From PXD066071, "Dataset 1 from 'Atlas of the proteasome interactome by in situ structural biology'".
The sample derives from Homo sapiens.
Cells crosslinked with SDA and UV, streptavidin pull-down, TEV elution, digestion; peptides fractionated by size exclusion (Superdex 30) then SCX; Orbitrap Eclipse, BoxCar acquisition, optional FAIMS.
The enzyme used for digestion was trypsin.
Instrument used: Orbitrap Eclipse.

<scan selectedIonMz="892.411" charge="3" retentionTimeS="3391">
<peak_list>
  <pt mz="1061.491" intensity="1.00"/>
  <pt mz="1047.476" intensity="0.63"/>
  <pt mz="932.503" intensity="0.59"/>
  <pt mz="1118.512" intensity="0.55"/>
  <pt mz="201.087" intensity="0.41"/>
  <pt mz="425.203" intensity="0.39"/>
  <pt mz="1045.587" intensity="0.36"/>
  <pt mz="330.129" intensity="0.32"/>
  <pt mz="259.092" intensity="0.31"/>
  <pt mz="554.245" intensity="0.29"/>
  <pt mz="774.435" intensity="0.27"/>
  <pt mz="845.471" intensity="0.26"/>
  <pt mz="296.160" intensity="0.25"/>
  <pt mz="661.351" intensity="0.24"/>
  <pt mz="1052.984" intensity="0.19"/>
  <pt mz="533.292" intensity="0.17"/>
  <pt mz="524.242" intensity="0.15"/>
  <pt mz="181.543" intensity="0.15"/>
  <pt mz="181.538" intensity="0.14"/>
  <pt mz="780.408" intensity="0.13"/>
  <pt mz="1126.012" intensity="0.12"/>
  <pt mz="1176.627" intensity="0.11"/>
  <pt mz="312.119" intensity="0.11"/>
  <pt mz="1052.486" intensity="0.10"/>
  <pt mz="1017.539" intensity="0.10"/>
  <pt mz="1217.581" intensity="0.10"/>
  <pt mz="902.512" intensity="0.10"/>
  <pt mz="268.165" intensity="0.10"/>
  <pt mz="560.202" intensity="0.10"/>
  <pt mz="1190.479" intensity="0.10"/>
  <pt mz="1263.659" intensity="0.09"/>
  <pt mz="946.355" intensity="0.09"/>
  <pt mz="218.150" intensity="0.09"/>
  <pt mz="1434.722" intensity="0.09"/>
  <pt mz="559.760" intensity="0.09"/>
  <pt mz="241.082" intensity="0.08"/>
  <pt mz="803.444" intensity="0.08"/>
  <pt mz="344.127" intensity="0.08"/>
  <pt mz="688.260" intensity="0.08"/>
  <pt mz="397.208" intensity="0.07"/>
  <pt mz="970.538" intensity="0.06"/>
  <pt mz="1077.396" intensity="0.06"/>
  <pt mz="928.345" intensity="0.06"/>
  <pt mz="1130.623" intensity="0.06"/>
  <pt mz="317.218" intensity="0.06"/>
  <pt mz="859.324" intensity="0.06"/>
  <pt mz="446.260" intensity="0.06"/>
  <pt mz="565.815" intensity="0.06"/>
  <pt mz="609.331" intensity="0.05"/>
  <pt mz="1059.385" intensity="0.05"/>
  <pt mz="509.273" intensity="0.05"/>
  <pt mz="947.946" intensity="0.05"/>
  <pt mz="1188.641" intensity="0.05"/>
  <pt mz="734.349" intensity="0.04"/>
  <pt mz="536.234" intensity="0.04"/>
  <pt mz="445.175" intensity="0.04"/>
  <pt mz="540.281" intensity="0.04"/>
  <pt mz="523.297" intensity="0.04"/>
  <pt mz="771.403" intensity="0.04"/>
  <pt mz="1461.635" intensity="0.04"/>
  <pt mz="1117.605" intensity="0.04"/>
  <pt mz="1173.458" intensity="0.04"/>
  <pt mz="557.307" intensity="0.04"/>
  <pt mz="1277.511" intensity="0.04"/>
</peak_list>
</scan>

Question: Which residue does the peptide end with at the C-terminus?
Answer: It is lysine (K).

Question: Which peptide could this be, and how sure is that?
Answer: [-17.0265]-QLAEEPMDTDQGNSMLSAIQSEVAK
Confidence: confident, 99%

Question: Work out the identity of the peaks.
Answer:
| m/z | ion |
|---|---|
| 201.087 | internal-AE |
| 218.150 | y(2) |
| 241.082 | internal-EE-H2O |
| 259.092 | internal-EE |
| 268.165 | a(3) |
| 296.160 | b(3) |
| 312.119 | internal-AEE-H2O |
| 317.218 | y(3) |
| 330.129 | internal-AEE |
| 344.127 | internal-PMD |
| 397.208 | a(4) |
| 425.203 | b(4) |
| 445.175 | internal-PMDT |
| 446.260 | y(4) |
| 523.297 | y(10)²⁺ |
| 533.292 | y(5) |
| 536.234 | b(5)-H2O |
| 554.245 | b(5) |
| 560.202 | internal-PMDTD |
| 661.351 | y(6) |
| 688.260 | internal-PMDTDQ |
| 774.435 | y(7) |
| 845.471 | y(8) |
| 932.503 | y(9) |
| 1045.587 | y(10) |
| 1052.486 | y(20)-H2O²⁺ |
| 1052.984 | y(20)-NH3²⁺ |
| 1061.491 | y(20)²⁺ |
| 1126.012 | y(21)²⁺ |
| 1176.627 | y(11) |
| 1263.659 | y(12) |
| 1434.722 | y(14) |